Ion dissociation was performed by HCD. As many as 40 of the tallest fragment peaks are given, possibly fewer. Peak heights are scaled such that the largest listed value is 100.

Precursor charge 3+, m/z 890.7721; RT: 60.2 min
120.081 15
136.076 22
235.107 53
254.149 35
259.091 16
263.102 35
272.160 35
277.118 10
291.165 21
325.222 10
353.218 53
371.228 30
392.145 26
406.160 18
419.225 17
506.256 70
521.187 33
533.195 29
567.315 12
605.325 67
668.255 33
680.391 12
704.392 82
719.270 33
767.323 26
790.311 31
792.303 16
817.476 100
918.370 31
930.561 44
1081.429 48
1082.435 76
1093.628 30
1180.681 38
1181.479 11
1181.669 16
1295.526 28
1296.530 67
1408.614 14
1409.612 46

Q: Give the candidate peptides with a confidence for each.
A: {"DFEEFVSFMTSGLSYILVVSQGSK": 0.99}

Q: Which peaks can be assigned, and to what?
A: 817.476 = y8, 704.392 = y7, 506.256 = y5, 605.325 = y6, 235.107 = a2, 930.561 = y9, 263.102 = b2, 521.187 = b4, 668.255 = b5, 1093.628 = y10, 392.145 = b3, 767.323 = b6, 136.076 = Y immonium, 291.165 = y3, 406.160 = int(FEE), 419.225 = y4, 259.091 = int(EE), 120.081 = F immonium, 277.118 = int(FE)

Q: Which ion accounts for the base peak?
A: m/z 817.476 represents y8, namely the last 8 residues (LVVSQGSK), charge 1+.

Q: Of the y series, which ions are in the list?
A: y3, y4, y5, y6, y7, y8, y9 and y10.